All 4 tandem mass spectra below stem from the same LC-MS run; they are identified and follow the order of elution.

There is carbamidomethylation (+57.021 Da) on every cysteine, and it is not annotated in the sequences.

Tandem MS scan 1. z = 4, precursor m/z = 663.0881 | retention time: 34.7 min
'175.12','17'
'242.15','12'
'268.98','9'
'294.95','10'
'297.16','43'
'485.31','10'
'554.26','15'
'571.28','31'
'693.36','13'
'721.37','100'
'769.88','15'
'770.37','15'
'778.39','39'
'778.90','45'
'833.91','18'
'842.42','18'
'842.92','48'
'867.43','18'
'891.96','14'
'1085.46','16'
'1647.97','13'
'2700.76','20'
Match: QNSQLPAQVQNGPSQEELEIQRR
Reliability: 0.90
Monoisotopic mass: 2648.3267 Da
Bond coverage: 6 of 22
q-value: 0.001
Taxon: Homo sapiens
Neutral mass: 2648.323 Da
Peak identities: 175.12 y1; 721.37 y12++; 778.39 y13++; 842.42 y14++; 891.96 y15++; 571.28 b5; 867.43 b8; 769.88 y13-NH3++; 833.91 y14-NH3++; 554.26 b5-NH3; 242.15 QL internal; 297.16 PAQ internal; 778.90 y13++ M+1

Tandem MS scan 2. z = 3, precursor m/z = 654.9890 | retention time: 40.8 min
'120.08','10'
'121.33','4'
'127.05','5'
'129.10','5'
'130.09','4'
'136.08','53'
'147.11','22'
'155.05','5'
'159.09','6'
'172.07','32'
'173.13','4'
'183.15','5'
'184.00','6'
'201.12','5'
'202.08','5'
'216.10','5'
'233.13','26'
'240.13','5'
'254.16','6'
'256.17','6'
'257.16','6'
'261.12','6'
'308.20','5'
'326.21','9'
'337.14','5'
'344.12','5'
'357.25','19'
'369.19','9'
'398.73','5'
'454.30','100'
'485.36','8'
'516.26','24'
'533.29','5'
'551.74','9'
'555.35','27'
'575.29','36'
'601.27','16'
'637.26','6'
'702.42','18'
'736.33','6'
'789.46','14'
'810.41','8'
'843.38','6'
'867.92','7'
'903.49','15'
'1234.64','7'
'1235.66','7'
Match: GNIDNNTPYANSFTPPIK
Reliability: 0.99
Monoisotopic mass: 1961.9483 Da
Bond coverage: 9 of 17
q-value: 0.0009
Taxon: Homo sapiens
Neutral mass: 1961.945 Da
Peak identities: 147.11 y1; 357.25 y3; 454.30 y4; 555.35 y5; 702.42 y6; 789.46 y7; 903.49 y8; 1234.64 y11; 172.07 b2; 129.10 y1-H2O; 130.09 y1-NH3; 155.05 b2-NH3; 257.16 a3; 202.08 NS internal; 216.10 NT internal; 233.13 PY-CO internal; 261.12 PY internal; 308.20 PPI internal; 120.08 imm F; 136.08 imm Y

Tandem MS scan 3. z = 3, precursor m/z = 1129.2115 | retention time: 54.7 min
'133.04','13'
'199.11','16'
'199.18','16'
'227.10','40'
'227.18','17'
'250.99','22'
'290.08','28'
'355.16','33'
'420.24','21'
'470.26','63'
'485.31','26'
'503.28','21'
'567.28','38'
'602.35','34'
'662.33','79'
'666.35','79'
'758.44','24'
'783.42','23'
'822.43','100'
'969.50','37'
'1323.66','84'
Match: ILNELAELKNEYDDLCEPEQFGVVM(ox)SSVK
Reliability: 0.90
Monoisotopic mass: 3384.6105 Da
Bond coverage: 9 of 28
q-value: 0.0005
Taxon: Homo sapiens
Neutral mass: 3384.613 Da
Peak identities: 420.24 y4; 567.28 y5; 666.35 y6; 822.43 y8; 969.50 y9; 1323.66 y12; 662.33 y12++; 227.18 b2; 470.26 b4; 783.42 b7; 503.28 y5-CH4SO; 602.35 y6-CH4SO; 758.44 y8-CH4SO; 199.18 a2; 199.11 EP-CO internal; 227.10 EP internal; 290.08 CE internal; 355.16 PEQ internal; 133.04 imm C(cam)

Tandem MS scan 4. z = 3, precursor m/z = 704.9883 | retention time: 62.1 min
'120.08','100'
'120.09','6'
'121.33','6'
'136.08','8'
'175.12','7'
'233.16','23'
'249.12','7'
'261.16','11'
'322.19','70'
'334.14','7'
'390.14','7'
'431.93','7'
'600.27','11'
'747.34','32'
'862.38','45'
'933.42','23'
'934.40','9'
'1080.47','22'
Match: LFTDGDAALEFADFYDFR
Reliability: 0.90
Monoisotopic mass: 2111.9476 Da
Bond coverage: 8 of 17
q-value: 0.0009
Taxon: Homo sapiens
Neutral mass: 2111.943 Da
Peak identities: 175.12 y1; 322.19 y2; 600.27 y4; 747.34 y5; 862.38 y6; 933.42 y7; 1080.47 y8; 261.16 b2; 233.16 a2; 249.12 FT internal; 334.14 FAD internal; 120.08 imm F; 136.08 imm Y

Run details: The sample is from Homo sapiens. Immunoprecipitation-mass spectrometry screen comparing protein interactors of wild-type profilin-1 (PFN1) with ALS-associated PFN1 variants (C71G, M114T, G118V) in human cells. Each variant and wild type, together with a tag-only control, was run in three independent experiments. Protein digestion was performed with trypsin. Fragment spectra were generated by HCD and measured on Q Exactive.